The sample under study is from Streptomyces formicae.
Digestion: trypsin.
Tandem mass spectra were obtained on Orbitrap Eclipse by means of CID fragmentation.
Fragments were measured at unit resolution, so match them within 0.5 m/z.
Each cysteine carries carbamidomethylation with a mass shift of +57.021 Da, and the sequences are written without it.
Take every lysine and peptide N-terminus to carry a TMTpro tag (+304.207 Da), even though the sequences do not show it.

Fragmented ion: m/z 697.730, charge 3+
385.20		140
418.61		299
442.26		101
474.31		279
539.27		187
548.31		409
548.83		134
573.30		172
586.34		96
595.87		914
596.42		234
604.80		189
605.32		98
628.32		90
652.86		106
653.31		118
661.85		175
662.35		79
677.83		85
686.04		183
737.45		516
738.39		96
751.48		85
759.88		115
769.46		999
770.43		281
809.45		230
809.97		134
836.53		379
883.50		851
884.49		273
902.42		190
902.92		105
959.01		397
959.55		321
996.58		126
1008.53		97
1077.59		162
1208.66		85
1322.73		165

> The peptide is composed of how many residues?
The peptide has 17 residues.

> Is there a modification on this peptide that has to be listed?
No, none to report.

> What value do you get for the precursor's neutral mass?
Computed: 2090.168 Da. Method: (m/z − 1.00728) × 3.

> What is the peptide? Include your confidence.
LYGVVGDSLNPVVDAIR (99%)

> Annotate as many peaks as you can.
y4 at 474.31, y5 at 573.30, y7 at 769.46, y7 2+ at 385.20, y8 at 883.50, y8 2+ at 442.26, y9 at 996.58, y12 2+ at 628.32, y13 2+ at 677.83, b4 at 737.45, b5 at 836.53, b7 at 1008.53, b8 2+ at 548.31, b9 at 1208.66, b9 2+ at 604.80, b10 at 1322.73, b10 2+ at 661.85, b12 2+ at 759.88, b13 2+ at 809.45, b15 2+ at 902.42, b16 2+ at 959.01, y7-H2O at 751.48, b8-H2O at 1077.59, b8-H2O 2+ at 539.27, b9-H2O 2+ at 595.87, b10-H2O 2+ at 652.86, b4 M+1 at 738.39, y7 M+1 at 770.43, y8 M+1 at 884.49

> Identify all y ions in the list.
y4, y5, y7, y8, y9, y12 and y13.

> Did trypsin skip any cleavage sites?
None.

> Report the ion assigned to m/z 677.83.
Identity of m/z 677.83: y13 2+ - the last 13 residues (VGDSLNPVVDAIR), charge 2+.

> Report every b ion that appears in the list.
b4, b5, b7, b8, b9, b10, b12, b13, b15 and b16.